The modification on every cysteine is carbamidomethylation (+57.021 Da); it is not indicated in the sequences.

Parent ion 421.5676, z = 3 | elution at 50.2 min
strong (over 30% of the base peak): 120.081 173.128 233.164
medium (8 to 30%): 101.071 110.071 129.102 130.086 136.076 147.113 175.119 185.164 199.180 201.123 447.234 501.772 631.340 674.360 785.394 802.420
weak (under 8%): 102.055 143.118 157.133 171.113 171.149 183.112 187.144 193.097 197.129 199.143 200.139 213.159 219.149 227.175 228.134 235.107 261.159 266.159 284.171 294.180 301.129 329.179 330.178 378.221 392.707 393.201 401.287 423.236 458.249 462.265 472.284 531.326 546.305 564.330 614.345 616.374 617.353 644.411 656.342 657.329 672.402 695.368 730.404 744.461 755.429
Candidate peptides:
1. FISLQQVYHK | 0.99
Calculated mass: 1261.6819 Da
Precursor error: -0.7 ppm
Intensity explained: 69%
Bonds covered: 7 of 9
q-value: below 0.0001
Protein match: NEDD8-activating enzyme E1 regulatory subunit (100123828, A0A7M7IU89)
Protein positions: 343-352
Neutral mass: 1261.681 Da
Interpreted peaks:
- 101.071: immonium Q
- 110.071: immonium H
- 120.081: immonium F
- 129.102: y1-18
- 130.086: y1-17
- 136.076: immonium Y
- 147.113: y1
- 173.128: internal IS-28
- 183.112: internal IS-18
- 200.139: internal QV-28
- 201.123: internal IS
- 228.134: internal QV
- 233.164: a2
- 261.159: b2
- 266.159: y2-18
- 284.171: y2
- 301.129: internal YH
- 329.179: internal SLQ
- 330.178: b3-18
- 393.201: y6-17^2
- 447.234: y3
- 501.772: y8^2
- 546.305: y4
- 657.329: y5-17
- 674.360: y5
- 785.394: y6-17
- 802.420: y6

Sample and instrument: The sample under study is from Nasonia vitripennis. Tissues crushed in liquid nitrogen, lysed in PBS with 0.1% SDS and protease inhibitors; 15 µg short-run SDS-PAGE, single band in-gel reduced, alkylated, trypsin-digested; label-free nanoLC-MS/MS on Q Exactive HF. Digestion protease: trypsin. Measurements were performed with Q Exactive HF as the instrument.